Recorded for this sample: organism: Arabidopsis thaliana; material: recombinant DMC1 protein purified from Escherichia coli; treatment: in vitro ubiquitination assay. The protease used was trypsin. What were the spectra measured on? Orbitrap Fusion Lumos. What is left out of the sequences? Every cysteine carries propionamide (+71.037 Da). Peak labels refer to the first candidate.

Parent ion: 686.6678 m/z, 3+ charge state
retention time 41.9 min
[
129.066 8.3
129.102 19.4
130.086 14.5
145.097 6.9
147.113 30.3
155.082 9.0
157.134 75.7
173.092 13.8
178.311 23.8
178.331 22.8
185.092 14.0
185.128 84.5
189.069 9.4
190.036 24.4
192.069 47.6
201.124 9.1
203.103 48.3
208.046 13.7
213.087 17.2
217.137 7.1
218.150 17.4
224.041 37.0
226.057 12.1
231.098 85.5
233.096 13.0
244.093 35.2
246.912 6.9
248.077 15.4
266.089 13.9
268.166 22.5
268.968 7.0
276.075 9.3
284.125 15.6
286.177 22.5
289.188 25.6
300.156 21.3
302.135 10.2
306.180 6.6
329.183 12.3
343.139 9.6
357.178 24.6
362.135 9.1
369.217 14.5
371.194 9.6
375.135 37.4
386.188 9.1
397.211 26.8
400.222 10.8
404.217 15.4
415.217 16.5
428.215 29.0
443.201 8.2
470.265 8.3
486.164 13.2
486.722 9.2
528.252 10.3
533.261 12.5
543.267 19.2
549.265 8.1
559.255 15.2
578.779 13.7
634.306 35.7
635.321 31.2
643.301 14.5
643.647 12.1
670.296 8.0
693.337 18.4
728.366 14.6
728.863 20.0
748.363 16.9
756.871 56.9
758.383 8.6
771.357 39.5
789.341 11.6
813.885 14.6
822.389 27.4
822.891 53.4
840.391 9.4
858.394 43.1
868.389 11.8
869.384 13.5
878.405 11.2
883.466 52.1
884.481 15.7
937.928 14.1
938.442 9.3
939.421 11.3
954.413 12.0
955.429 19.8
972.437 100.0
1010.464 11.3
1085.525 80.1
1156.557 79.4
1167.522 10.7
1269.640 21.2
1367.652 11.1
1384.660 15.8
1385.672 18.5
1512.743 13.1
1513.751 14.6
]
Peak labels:
m/z 129.066: int. GA
m/z 129.102: y1-H2O
m/z 130.086: y1-NH3
m/z 145.097: y3++
m/z 147.113: y1
m/z 155.082: int. AT-H2O
m/z 157.134: a2
m/z 173.092: int. AT
m/z 185.128: b2
m/z 189.069: int. MG
m/z 201.124: y2-NH3
m/z 203.103: int. TE-CO
m/z 213.087: int. TE-H2O
m/z 218.150: y2
m/z 231.098: int. TE
m/z 244.093: int. GAD
m/z 268.166: b3-H2O
m/z 284.125: int. ATE-H2O
m/z 286.177: b3
m/z 289.188: y3
m/z 300.156: int. ADL
m/z 302.135: int. ATE
m/z 357.178: int. GADL
m/z 362.135: int. TEM
m/z 371.194: int. ADLA
m/z 375.135: int. MGAD
m/z 386.188: y7++
m/z 397.211: b4-H2O
m/z 404.217: y4
m/z 415.217: b4
m/z 486.722: y9++
m/z 528.252: b5-H2O
m/z 533.261: y5
m/z 543.267: y10++
m/z 578.779: y11++
m/z 634.306: y6
m/z 635.321: y12++
m/z 728.366: y14++
m/z 728.863: y14++ isotope
m/z 748.363: y15-NH3++
m/z 756.871: y15++
m/z 771.357: y7
m/z 789.341: b8
m/z 813.885: y16-NH3++
m/z 822.389: y16++
m/z 822.891: y16++ isotope
m/z 840.391: y8-H2O
m/z 858.394: y8
m/z 878.405: y17-NH3++
m/z 954.413: y9-H2O
m/z 955.429: y9-NH3
m/z 972.437: y9
m/z 1085.525: y10
m/z 1156.557: y11
m/z 1269.640: y12
m/z 1367.652: y13-NH3
m/z 1384.660: y13
m/z 1385.672: y13 isotope
m/z 1512.743: y15
m/z 1513.751: y15 isotope
Best candidate: LATEMGADLAINSHTEDAAK
Assignment confidence: 99%
Mods: none | Molecular formula: C85H140N24O33S | Theoretical neutral mass: 2056.9735 Da | Precursor mass error: +3.9 ppm | Share of listed intensity explained: 72% | Bonds covered: 18 of 19 | Residues whose order the peaks leave open: L1-A2